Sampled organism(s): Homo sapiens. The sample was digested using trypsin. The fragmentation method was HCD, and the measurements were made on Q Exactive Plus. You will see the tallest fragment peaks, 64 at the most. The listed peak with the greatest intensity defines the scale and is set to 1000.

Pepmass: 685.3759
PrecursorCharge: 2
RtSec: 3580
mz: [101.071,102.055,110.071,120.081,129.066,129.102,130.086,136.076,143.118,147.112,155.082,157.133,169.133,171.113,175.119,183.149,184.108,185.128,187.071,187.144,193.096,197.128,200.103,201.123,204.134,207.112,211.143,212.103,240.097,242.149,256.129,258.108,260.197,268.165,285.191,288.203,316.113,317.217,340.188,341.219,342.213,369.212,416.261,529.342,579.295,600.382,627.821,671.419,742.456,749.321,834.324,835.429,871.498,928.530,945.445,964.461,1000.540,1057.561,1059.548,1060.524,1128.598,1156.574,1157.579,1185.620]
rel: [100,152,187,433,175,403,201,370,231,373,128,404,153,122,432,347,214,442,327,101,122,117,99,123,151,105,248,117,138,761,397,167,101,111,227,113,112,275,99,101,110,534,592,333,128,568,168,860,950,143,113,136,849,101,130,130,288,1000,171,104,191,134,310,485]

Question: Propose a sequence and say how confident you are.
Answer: LAGAGEEAAAIGALR [high, 99%]

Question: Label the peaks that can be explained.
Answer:
internal-AG-CO	101.071
imm. E	102.055
internal-AG	129.066
internal-IG-CO	143.118
a2	157.133
internal-IG	171.113
y1	175.119
b2	185.128
internal-GE	187.071
internal-AGA	200.103
internal-AGE-H2O	240.097
b3	242.149
internal-AGE	258.108
y2	288.203
internal-GEE	316.113
y3-NH3	342.213
y4	416.261
y5	529.342
y6	600.382
y7	671.419
y8	742.456
y9	871.498
y10	1000.540
y11	1057.561
y12	1128.598
y13	1185.620

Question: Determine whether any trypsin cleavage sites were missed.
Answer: Missed sites: 0.

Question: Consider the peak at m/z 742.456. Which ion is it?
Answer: m/z: 742.456 | Ion: y8 | Description: the last 8 residues (AAAIGALR), charge 1+